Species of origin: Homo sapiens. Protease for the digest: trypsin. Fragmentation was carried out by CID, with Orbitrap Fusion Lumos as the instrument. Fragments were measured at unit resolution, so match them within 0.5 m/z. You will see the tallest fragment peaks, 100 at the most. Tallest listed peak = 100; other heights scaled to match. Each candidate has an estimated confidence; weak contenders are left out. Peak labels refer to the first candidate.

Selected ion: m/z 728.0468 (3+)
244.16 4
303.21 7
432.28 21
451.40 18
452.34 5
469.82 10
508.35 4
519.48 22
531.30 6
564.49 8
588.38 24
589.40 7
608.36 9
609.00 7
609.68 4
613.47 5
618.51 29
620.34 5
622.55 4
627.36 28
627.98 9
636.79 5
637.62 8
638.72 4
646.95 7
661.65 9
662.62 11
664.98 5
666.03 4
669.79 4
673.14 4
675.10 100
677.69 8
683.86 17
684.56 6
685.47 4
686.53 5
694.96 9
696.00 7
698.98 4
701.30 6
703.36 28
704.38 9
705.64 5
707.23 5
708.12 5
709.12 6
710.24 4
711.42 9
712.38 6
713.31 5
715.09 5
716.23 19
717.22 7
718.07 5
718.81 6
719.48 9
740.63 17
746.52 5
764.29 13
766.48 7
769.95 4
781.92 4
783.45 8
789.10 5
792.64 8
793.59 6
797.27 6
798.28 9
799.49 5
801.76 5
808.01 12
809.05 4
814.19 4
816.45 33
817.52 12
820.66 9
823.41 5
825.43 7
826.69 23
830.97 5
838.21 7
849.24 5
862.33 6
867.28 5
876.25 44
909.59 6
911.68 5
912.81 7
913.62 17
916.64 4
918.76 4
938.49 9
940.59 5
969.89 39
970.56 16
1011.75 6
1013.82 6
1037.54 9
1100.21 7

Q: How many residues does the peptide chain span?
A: It has 16 residues.

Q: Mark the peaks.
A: 303.21 = y2 +QR, 432.28 = y3 +E, 531.30 = y4 +V, 588.38 = y5 +G, 703.36 = y6 +D, 816.45 = y7 +L, 711.42 = b3 +(+304.21)-NYE, 825.43 = b4 +N, 938.49 = b5 +L, 469.82 = b5++, 1037.54 = b6 +V, 519.48 = b6++, 627.36 = b8++ +DT, 683.86 = b9++ +L, 740.63 = b10++ +L, 798.28 = b11++ +D, 826.69 = b12++ +G, 876.25 = b13++ +V, 618.51 = b8-H2O++, 675.10 = b9-H2O++, 589.40 = y5 isotope, 704.38 = y6 isotope, 817.52 = y7 isotope

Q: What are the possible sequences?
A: (+304.21)-NYENLVDTLLDGVEQR (99%)

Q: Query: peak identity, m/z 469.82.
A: The annotation at m/z 469.82 is b5++, which stands for the first 5 residues (NYENL), charge 2+.

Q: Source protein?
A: Proteasome activator complex subunit 4 (PSME4, Q14997), residues 1142 to 1157.

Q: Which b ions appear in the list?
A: b3, b4, b5, b6, b8, b9, b10, b11, b12 and b13.

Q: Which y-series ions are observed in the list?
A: y2, y3, y4, y5, y6 and y7.